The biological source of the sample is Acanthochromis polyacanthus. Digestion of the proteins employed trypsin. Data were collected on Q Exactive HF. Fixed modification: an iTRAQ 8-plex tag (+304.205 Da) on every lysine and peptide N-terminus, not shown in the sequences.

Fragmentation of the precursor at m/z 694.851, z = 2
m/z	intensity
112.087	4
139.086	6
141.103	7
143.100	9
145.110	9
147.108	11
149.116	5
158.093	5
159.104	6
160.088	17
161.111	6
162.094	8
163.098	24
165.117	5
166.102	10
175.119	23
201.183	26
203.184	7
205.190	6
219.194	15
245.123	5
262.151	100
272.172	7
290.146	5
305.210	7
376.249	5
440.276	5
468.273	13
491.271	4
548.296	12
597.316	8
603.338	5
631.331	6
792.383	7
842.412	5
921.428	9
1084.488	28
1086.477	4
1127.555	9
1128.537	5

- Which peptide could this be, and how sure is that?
  YETSGIGDSR - secure, 99%

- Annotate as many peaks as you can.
  y1 (175.119) | y2 (262.151) | y8 (792.383) | y9 (921.428) | b1 (468.273) | b2 (597.316) | b5 (842.412) | b8 (1127.555) | y1-NH3 (158.093) | y2-NH3 (245.123) | a1 (440.276) | immonium R-NH3 (112.087) | whole tag (305.210)